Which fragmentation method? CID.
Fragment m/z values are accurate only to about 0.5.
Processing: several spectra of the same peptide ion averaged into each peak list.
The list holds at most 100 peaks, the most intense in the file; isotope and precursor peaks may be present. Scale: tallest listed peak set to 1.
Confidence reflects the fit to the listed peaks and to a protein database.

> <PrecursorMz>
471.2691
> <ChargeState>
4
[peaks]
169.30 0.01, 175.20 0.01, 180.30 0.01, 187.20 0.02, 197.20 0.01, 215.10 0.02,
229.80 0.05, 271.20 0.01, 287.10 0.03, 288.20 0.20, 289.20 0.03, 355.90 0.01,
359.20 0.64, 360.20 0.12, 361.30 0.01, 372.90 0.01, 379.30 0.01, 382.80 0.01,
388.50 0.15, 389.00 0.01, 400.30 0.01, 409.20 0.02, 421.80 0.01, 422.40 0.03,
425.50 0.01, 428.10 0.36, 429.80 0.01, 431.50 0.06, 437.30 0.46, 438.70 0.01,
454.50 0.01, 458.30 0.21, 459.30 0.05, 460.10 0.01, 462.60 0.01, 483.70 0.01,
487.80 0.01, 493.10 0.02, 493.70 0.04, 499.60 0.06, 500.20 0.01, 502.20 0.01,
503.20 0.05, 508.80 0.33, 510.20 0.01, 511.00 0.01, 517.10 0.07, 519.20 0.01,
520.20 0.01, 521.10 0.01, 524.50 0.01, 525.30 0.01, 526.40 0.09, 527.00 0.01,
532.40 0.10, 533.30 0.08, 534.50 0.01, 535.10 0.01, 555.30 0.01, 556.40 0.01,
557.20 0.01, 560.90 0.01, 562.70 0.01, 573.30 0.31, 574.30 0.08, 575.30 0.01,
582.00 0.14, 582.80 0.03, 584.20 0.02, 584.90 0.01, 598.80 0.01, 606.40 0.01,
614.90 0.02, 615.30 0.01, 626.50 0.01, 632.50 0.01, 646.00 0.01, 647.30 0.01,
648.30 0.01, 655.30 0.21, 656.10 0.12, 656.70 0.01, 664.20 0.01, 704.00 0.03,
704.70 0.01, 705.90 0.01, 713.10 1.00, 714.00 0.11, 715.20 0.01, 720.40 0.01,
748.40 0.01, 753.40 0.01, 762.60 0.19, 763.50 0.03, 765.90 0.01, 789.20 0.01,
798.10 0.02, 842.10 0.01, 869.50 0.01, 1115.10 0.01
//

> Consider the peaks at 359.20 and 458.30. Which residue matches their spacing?
Observed difference: 99.10. Matching residue: valine (V). Residue mass: 99.07.

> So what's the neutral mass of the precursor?
Taking the proton mass 1.00728 off the m/z and then multiplying by 4 gives 1881.047 Da.

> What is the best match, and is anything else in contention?
PVIKVRENEPFDVALR
ID confidence: secure, 99%

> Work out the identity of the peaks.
[(229.80, "y4^2"), (287.10, "y5^2"), (288.20, "y2"), (359.20, "y3"), (360.20, "y3 iso1"), (388.50, "b10^3"), (409.20, "y7^2"), (437.30, "b11^3"), (458.30, "y4"), (459.30, "y4 iso1"), (508.80, "b13^3"), (526.40, "b14-18^3"), (532.40, "b14^3"), (573.30, "y5"), (574.30, "y5 iso1"), (582.00, "b10^2"), (655.30, "b11^2"), (704.00, "b12-18^2"), (713.10, "b12^2"), (762.60, "b13^2"), (798.10, "b14^2")]

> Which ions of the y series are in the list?
y2, y3, y4, y5 and y7.